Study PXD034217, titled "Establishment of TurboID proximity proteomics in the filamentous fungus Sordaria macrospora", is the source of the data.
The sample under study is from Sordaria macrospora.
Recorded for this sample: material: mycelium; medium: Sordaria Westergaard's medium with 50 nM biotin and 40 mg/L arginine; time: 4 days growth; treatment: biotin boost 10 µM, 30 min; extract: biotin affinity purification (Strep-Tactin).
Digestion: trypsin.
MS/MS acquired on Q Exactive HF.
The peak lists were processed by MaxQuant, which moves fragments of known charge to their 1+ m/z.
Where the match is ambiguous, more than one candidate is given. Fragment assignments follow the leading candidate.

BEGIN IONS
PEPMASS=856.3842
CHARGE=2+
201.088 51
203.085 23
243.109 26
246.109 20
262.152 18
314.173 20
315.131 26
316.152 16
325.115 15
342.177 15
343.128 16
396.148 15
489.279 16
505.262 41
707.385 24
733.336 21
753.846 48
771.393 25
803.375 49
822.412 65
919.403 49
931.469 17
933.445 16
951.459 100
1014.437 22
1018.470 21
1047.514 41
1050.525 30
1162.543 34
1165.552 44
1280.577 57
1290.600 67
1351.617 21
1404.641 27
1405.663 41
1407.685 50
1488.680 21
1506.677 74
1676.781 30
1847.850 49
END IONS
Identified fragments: 262.152 is y2 +SR; 489.279 is y4 +NI; 707.385 is y6 +FA; 822.412 is y7 +D; 951.459 is y8 +E; 1050.525 is y9 +V; 1165.552 is y10 +D; 1280.577 is y11 +D; 1351.617 is y12 +A; 933.445 is y8-H2O; 343.128 is b4-H2O; 246.109 is a3
ID: EGSSADDVEDFANISR
Reliability: 90%
Molecular formula: C69H106N20O31
Matched intensity: 31%
Source protein: EDE1 protein (SMACR_08160, A0A8S8ZCT8)
Observed mass: 1710.754 Da
Order not fixed by the main ion series: E1-S4, F11-A12, N13-I14, S15-R16